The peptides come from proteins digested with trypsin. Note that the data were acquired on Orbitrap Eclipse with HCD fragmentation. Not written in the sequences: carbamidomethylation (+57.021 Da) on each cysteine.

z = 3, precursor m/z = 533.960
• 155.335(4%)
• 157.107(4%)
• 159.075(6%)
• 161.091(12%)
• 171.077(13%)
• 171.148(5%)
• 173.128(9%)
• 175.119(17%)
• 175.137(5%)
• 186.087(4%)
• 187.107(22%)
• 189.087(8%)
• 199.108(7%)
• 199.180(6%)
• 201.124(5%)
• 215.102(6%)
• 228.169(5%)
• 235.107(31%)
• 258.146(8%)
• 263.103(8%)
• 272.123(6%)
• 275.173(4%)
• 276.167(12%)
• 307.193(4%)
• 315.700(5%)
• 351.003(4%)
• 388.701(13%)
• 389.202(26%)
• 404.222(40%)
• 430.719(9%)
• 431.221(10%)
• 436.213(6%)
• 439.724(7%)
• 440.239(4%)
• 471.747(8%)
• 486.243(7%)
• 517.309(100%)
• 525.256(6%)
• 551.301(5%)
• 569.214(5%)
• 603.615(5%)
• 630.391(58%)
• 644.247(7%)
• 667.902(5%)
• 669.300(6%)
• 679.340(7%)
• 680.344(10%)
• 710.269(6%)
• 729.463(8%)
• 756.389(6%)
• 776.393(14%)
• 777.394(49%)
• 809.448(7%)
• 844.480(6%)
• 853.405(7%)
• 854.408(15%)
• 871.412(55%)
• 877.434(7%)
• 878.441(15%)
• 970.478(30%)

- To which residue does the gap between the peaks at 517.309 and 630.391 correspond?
  A residue mass of 113.084, that of leucine or isoleucine (L/I), matches the observed gap of 113.082.

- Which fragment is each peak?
  157.107 is y1-H2O, 175.119 is y1, 186.087 is internal AGG, 187.107 is internal VD-CO, 215.102 is internal VD, 228.169 is b2, 276.167 is y2, 315.700 is y5^2, 404.222 is y3, 436.213 is b9^2, 517.309 is y4, 630.391 is y5, 729.463 is y6, 756.389 is b8, 844.480 is y7, 853.405 is b9-H2O, 871.412 is b9, 970.478 is b10

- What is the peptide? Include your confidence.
  - VKVDAGGEDVILQTR, 99%

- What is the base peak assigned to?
  The peak at m/z 517.309 is y4: the last 4 residues (LQTR), charge 1+.

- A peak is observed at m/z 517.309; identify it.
  The peak at m/z 517.309 is y4: the last 4 residues (LQTR), charge 1+.